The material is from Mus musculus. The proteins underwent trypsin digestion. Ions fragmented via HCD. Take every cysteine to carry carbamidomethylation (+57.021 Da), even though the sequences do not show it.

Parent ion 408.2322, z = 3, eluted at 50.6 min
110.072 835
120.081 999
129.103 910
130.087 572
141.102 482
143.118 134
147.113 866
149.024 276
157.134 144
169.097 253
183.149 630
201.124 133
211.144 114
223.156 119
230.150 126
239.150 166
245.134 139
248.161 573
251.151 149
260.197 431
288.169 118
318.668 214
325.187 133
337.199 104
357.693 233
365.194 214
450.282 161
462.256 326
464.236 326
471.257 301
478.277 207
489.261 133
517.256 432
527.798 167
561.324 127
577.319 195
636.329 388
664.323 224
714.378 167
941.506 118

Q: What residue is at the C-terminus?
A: Residue: lysine (K).

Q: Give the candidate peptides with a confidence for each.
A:
1. APLGGIHISETK 99%

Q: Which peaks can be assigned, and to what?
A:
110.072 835 imm(H)
120.081 999 unknown
129.103 910 y1-H2O
130.087 572 y1-NH3
141.102 482 a2
143.118 134 unknown
147.113 866 y1
149.024 276 unknown
157.134 144 unknown
169.097 253 b2
183.149 630 int(PL-CO)
201.124 133 int(IS)
211.144 114 int(PL)
223.156 119 int(IH-CO)
230.150 126 y2-H2O
239.150 166 unknown
245.134 139 unknown
248.161 573 y2
251.151 149 int(IH)
260.197 431 unknown
288.169 118 unknown
318.668 214 unknown
325.187 133 int(PLGG)
337.199 104 unknown
357.693 233 y6^2+
365.194 214 int(GGIH)
450.282 161 unknown
462.256 326 y9-H2O^2+
464.236 326 y4
471.257 301 y9^2+
478.277 207 unknown
489.261 133 unknown
517.256 432 unknown
527.798 167 y10^2+
561.324 127 unknown
577.319 195 y5
636.329 388 unknown
664.323 224 unknown
714.378 167 y6
941.506 118 y9

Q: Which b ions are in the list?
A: b2.

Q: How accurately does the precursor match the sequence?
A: Compared with the calculated m/z (408.2312), the error amounts to +2.5 ppm.